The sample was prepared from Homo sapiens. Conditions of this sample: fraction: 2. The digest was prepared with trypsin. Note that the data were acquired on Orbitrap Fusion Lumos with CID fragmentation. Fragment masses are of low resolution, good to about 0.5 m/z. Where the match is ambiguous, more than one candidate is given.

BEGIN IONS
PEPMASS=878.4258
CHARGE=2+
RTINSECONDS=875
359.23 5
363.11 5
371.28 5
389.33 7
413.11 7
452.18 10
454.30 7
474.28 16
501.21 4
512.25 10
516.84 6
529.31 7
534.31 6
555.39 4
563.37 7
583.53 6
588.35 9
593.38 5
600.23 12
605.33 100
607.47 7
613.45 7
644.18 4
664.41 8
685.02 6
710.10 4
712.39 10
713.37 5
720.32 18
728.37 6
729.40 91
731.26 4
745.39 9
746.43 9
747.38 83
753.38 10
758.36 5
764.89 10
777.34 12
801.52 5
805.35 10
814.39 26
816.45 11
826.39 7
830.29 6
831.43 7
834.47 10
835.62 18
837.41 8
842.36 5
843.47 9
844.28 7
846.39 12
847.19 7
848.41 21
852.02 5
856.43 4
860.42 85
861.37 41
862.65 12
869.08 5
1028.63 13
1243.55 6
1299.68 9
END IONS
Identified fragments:
y5	600.23
y6 +Q	728.37
y7 +D	843.47
b1 +[TMT6plex]-E	359.23
b4 +ESH	712.39
b7 +SND	1028.63
b9 +QS	1243.55
y7-NH3	826.39
b4 isotope	713.37
Call: [TMT6plex]-EESHSNDQSPQIR
Match confidence: 90%
Alternatives: none
PTMs: a TMT 6/10/11-plex tag on the N-terminus
Elemental formula: C68[13C]4H115N22[15N]O28
Monoisotopic mass: 1754.8386 Da
Explained intensity: 8%
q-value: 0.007
Source protein: Echinoderm microtubule-associated protein-like 4 (EML4, Q9HC35)
Protein positions: 130-142
Measured neutral mass: 1754.837 Da